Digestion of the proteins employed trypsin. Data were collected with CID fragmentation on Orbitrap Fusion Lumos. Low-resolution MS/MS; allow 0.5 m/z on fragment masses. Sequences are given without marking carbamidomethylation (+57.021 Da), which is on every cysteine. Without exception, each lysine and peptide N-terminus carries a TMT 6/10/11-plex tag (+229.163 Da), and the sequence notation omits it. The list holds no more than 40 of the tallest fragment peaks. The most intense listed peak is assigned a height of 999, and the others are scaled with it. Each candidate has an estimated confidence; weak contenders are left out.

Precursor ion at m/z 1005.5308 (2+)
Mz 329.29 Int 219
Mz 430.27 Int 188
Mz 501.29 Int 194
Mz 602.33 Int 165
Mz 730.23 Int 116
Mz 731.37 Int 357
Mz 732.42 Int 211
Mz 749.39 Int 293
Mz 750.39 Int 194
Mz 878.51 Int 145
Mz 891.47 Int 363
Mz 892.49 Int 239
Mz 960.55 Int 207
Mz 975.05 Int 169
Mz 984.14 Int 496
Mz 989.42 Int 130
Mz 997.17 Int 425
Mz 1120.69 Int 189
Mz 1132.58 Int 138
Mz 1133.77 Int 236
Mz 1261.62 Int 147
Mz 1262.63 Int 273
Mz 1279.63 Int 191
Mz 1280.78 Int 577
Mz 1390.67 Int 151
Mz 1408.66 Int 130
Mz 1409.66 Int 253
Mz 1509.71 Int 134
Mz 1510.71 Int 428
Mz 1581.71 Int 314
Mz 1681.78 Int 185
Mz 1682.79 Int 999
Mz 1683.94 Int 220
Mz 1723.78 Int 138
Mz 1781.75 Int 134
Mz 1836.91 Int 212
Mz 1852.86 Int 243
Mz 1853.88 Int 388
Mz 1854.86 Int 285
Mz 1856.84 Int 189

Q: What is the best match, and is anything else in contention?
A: VTATECIQEQSFVIR, 99%

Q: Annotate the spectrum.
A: {"329.29": "b1", "430.27": "b2", "501.29": "b3", "602.33": "b4", "731.37": "b5", "749.39": "y6", "878.51": "y7", "891.47": "b6", "892.49": "b6 M+1", "989.42": "y8-NH3", "1132.58": "b8", "1261.62": "b9", "1262.63": "y10-NH3", "1279.63": "y10", "1390.67": "y11-H2O", "1408.66": "y11", "1509.71": "y12", "1681.78": "y14"}

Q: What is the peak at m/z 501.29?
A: Assignment for m/z 501.29: b3, i.e. the first 3 residues (VTA), charge 1+.